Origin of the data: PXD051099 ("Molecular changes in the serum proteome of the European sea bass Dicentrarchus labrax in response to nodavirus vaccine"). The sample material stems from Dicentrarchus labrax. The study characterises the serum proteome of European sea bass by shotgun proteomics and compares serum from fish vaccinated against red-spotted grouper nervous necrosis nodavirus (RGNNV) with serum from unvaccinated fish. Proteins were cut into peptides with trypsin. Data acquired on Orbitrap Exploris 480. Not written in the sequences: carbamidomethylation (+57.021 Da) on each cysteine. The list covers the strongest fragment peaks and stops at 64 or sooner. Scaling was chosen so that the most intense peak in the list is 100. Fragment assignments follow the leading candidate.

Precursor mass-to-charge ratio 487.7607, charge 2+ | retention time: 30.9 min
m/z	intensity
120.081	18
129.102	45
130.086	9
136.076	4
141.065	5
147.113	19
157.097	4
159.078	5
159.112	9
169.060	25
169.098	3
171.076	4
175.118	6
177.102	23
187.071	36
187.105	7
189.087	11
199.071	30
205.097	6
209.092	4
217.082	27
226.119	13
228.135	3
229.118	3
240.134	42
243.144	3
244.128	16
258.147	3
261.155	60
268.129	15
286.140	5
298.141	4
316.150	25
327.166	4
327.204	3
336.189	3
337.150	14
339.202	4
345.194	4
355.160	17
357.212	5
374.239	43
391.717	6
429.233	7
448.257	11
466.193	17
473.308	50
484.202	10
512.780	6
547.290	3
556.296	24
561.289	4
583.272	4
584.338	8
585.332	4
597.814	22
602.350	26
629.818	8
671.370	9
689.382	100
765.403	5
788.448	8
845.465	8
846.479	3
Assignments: {"y1 +K": 147.113, "y2 +N": 261.155, "y3 +L": 374.239, "y4 +V": 473.308, "y5 +E": 602.350, "y6 +S": 689.382, "y6++": 345.194, "y7 +V": 788.448, "y8 +G": 845.465, "b2 +EG": 187.071, "b3 +V": 286.140, "y1-H2O": 129.102, "y1-NH3": 130.086, "y2-H2O": 243.144, "y2-NH3": 244.128, "y3-NH3": 357.212, "y5-H2O": 584.338, "y6-H2O": 671.370, "y6-H2O++": 336.189, "b2-H2O": 169.060, "b3-H2O": 268.129, "b4-H2O": 355.160, "b5-H2O": 484.202, "b6-H2O": 583.272, "a2": 159.078, "a3": 258.147, "int. GV": 157.097, "int. SE-CO": 189.087, "int. SE-H2O": 199.071, "int. SE": 217.082, "int. LN": 228.135, "int. EV": 229.118, "int. VSE-H2O": 298.141, "int. VSE": 316.150, "int. VLN": 327.204, "int. SEVL": 429.233}
Candidates, best first:
* EGVSEVLNK (99%)
PTMs: none; Calculated monoisotopic mass: 973.5080 Da; Backbone bonds with an ion: 8 of 8; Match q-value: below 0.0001; Protein match: Lipocalin (LIPO, E6ZIH5); Measured neutral mass: 973.507 Da; Order taken from the database: none